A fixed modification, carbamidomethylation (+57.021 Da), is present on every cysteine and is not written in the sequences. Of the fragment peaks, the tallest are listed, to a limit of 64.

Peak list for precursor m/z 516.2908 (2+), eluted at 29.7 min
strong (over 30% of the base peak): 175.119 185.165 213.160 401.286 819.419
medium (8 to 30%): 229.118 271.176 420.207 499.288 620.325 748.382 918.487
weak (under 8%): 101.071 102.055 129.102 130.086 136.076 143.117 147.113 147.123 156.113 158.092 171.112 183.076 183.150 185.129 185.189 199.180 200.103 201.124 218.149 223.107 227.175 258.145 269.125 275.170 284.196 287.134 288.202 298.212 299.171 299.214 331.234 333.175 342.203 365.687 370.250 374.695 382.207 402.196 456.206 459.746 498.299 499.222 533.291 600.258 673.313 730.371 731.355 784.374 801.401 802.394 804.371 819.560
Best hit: IVAQSLSGEK
Estimated confidence: 99%
Also possible: none
Modified residues: none; Formula: C44H78N12O16; Precursor mass error: +1.1 ppm; Share of listed intensity explained: 67%; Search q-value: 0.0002; Protein's organism: Marchantia polymorpha; Neutral mass: 1030.567 Da; Residues whose order the peaks leave open: G8-E9
Peak identities: 819.419 y8, 185.165 a2, 213.160 b2, 620.325 y6, 918.487 y9, 499.288 b5, 420.207 y4, 748.382 y7, 533.291 y5, 731.355 y7-NH3, 201.124 internal SL, 129.102 y1-H2O, 147.113 y1, 333.175 y3, 459.746 y9++, 200.103 internal AQ, 801.401 y8-H2O, 171.112 internal VA, 365.687 y7-H2O++, 143.117 internal VA-CO, 130.086 y1-NH3, 101.071 imm(Q), 258.145 y2-H2O, 284.196 b3, 374.695 y7++, 287.134 internal AQS, 299.171 internal VAQ, 102.055 imm(E), 730.371 y7-H2O, 269.125 internal AQS-H2O, 802.394 y8-NH3, 402.196 y4-H2O

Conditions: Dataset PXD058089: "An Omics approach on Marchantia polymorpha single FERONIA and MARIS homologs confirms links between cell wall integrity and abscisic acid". Material from Marchantia polymorpha was analysed. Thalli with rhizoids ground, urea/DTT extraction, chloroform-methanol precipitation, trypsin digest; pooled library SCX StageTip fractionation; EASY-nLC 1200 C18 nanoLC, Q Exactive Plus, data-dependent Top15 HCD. The sample: run type: fraction series; material: thallus with rhizoids; pooled conditions: Tak-1, Tak-2, Mpfer-1, Mpmri-1; extract: strong cation exchange fractionation; fraction: SCX fraction 5. The protein sample was treated with trypsin for digestion. Instrument and fragmentation method: Q Exactive Plus, HCD.